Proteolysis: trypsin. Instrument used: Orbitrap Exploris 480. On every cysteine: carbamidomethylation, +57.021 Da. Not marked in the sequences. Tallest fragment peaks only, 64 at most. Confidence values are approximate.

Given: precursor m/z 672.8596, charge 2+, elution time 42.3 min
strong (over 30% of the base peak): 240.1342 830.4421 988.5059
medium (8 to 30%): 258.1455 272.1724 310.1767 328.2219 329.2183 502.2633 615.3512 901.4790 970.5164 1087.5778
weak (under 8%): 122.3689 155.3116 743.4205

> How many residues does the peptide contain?
Number of residues: 13.

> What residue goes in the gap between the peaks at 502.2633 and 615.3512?
Peak-to-peak difference 113.0879; matches leucine or isoleucine (L/I), residue mass 113.0841.

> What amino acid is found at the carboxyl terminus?
Arginine [R].

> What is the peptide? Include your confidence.
- GSLVSASQITEPR | high, 99%

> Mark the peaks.
240.1342 is b3-18 | 258.1455 is b3 | 272.1724 is y2 | 502.2633 is y4 | 615.3512 is y5 | 830.4421 is y7 | 901.4790 is y8 | 988.5059 is y9 | 1087.5778 is y10

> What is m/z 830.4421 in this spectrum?
That peak, m/z 830.4421, is y7: the last 7 residues (SQITEPR), charge 1+.

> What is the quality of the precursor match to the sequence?
Error +0.1 ppm vs. calculated m/z 672.8595.

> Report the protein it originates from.
DNA, SC005 (AO090005000251, Q2USX5, Aspergillus oryzae), residues 98 to 110.

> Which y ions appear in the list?
y2, y4, y5, y7, y8, y9 and y10.